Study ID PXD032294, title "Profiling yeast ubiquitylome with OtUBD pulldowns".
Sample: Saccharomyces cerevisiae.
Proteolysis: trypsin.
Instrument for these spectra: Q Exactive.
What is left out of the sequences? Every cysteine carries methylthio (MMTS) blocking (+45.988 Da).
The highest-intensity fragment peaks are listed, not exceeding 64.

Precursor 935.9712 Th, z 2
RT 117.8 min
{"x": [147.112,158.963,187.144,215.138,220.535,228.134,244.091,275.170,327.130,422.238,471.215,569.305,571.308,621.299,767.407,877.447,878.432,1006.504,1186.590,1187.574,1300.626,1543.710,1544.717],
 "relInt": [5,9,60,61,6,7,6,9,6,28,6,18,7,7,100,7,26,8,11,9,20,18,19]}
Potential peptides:
  TLINENYQQPTFFQK (99%)
Formula: C86H127N21O26; Precursor error: +0.9 ppm; Intensity explained: 94%; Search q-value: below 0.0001; Protein: Peroxisomal protein 2 (PXP2, P47148); Location: 80-94; Organism: Saccharomyces cerevisiae; Precursor neutral mass: 1869.928 Da; Order taken from the database: T1-L2, N4-E5, Y7-Q9, P10-T11
Fragment annotation:
147.112	y1 +K
275.170	y2 +Q
422.238	y3 +F
569.305	y4 +F
767.407	y6 +PT
1186.590	y9 +YQQ
1300.626	y10 +N
1543.710	y12 +NE
215.138	b2 +TL
571.308	b5 +INE
877.447	y7-H2O
878.432	y7-NH3
1006.504	y8-NH3
187.144	a2
228.134	internal IN
244.091	internal NE
471.215	internal INEN
621.299	internal PTFFQ
1544.717	y12 isotope